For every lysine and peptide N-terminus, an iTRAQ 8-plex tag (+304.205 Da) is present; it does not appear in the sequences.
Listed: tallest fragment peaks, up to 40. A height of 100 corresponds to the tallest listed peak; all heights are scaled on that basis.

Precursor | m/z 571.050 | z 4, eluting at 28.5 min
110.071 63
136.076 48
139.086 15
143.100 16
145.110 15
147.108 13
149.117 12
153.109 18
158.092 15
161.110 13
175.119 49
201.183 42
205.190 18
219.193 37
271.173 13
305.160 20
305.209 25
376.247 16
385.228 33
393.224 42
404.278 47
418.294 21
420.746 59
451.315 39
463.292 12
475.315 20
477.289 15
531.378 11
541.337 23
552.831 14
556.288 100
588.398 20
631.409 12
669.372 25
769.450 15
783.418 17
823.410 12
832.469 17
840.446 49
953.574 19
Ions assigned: [(175.12, "y1"), (393.22, "y3"), (556.29, "y4"), (669.37, "y5"), (783.42, "y6"), (840.45, "y7"), (404.28, "b1"), (541.34, "b2"), (271.17, "b2++"), (769.45, "b4"), (385.23, "b4++"), (420.75, "b5++"), (953.57, "b6"), (477.29, "b6++"), (158.09, "y1-NH3"), (305.16, "y2-NH3"), (823.41, "y7-NH3"), (110.07, "imm. H"), (136.08, "imm. Y")]
Sequence: VHLDAITSDNAGNIYAFR
Confidence: secure, 99%
Molecular formula: C94[13C]7H157N28[15N]O31 | Matched intensity: 62% | Protein match: Hemopexin (A0A3Q1EJR0) | Residues: 273-290 | Protein's organism: Acanthochromis polyacanthus | Neutral mass: 2280.171 Da | Order not fixed by the main ion series: L3-D4, T7-A11, A16-F17

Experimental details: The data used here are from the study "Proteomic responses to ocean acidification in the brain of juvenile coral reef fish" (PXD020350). Sample origin: Acanthochromis polyacanthus. Experimental condition: material: whole brain; time: juvenile, 5 weeks old; extract: protein, tryptic peptides, SCX fractionated; mixed channels: control and elevated CO2 (short-term, long-term, inter-generational) for sensitive and tolerant parental phenotypes. Peptides were produced with trypsin as the protease. The data come from Q Exactive HF.